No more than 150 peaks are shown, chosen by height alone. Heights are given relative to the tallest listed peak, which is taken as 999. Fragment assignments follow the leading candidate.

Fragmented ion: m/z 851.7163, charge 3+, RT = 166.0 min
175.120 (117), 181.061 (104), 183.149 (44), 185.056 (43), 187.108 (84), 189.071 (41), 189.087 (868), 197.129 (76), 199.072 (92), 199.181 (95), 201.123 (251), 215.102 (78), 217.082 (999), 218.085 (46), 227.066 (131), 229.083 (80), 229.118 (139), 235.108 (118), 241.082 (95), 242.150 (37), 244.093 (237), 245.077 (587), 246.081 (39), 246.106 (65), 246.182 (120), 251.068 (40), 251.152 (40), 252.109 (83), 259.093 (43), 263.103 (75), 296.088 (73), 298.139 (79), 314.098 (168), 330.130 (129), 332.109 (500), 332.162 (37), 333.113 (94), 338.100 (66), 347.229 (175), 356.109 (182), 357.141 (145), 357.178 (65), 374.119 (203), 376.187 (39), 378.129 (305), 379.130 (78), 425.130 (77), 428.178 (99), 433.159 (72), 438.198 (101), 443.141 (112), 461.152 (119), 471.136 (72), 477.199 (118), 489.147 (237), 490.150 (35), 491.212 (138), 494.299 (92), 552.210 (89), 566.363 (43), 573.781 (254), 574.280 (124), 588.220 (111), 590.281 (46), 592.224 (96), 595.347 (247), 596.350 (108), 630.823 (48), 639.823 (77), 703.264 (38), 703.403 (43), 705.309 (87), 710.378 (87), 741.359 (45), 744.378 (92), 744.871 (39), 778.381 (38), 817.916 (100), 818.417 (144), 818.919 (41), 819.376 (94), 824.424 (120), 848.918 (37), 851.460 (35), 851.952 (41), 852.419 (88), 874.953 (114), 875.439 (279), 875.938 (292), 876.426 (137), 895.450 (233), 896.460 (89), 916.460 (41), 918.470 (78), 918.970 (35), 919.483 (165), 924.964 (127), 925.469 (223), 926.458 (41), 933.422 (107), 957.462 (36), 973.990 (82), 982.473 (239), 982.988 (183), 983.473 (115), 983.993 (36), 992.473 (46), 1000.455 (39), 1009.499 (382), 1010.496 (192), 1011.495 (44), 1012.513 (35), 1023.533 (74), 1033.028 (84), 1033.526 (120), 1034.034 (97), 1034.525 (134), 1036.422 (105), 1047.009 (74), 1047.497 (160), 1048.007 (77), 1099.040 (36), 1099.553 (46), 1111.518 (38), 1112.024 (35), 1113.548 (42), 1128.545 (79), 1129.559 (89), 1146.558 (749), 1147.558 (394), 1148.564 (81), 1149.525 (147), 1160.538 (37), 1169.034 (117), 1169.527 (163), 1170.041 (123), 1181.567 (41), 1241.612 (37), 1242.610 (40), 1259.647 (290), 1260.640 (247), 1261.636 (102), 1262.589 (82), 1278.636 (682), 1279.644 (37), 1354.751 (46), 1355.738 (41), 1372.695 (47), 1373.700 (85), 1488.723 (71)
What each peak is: 187.108 = DV-28 internal | 189.087 = a(2) | 199.072 = b(2)-18 | 201.123 = TV internal | 215.102 = DV internal | 217.082 = b(2) | 218.085 = b(2)+i | 227.066 = ED-18 internal | 229.118 = DI internal | 235.108 = DF-28 internal | 241.082 = EE-18 internal | 245.077 = ED internal | 246.081 = ED internal+i | 246.182 = y(2) | 251.152 = IH internal | 252.109 = HN internal | 259.093 = EE internal | 263.103 = DF internal | 314.098 = b(3)-18 | 330.130 = DVD internal | 332.109 = b(3) | 333.113 = b(3)+i | 347.229 = y(3) | 356.109 = EDE-18 internal | 374.119 = EDE internal | 376.187 = FDI internal | 378.129 = DFD internal | 379.130 = DFD internal+i | 433.159 = a(4) | 443.141 = b(4)-18 | 461.152 = b(4) | 477.199 = DVDF internal | 489.147 = DEED internal | 490.150 = DEED internal+i | 491.212 = DFDI internal | 494.299 = y(4) | 573.781 = y(10)^2 | 574.280 = y(10)^2+i | 595.347 = y(5) | 596.350 = y(5)+i | 710.378 = y(6) | 744.378 = y(13)^2 | 817.916 = y(14)^2 | 818.417 = y(14)^2+i | 818.919 = y(14)^2+2i | 824.424 = y(7) | 875.439 = y(15)^2 | 875.938 = y(15)^2+i | 895.450 = y(8) | 896.460 = y(8)+i | 916.460 = y(16)-17^2 | 924.964 = y(16)^2 | 925.469 = y(16)^2+i | 982.473 = y(17)^2 | 992.473 = y(9)-17 | 1009.499 = y(9) | 1010.496 = y(9)+i | 1011.495 = y(9)+2i | 1047.009 = y(18)^2 | 1111.518 = y(19)^2 | 1112.024 = y(19)^2+i | 1128.545 = y(10)-18 | 1146.558 = y(10) | 1147.558 = y(10)+i | 1148.564 = y(10)+2i | 1160.538 = y(20)-17^2 | 1169.034 = y(20)^2 | 1169.527 = y(20)^2+i | 1241.612 = y(11)-18 | 1242.610 = y(11)-17 | 1259.647 = y(11) | 1260.640 = y(11)+i | 1261.636 = y(11)+2i
Proposed sequence: SEDEEDVDFDIIHNANDTFTVK
Est. probability: 99%
PTMs: none | Theoretical neutral mass: 2552.1191 Da | Precursor mass error: +3.1 ppm | Backbone bonds with an ion: 18 of 21 | Protein match: Filamin-B (FLNB, O75369) | Protein positions: 789-810 | Protein's organism: Homo sapiens | Residues whose order the peaks leave open: S1-E2, D10-I11, V21-K22

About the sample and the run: In terms of species, the sample is from Homo sapiens. Precursor fragmentation: HCD.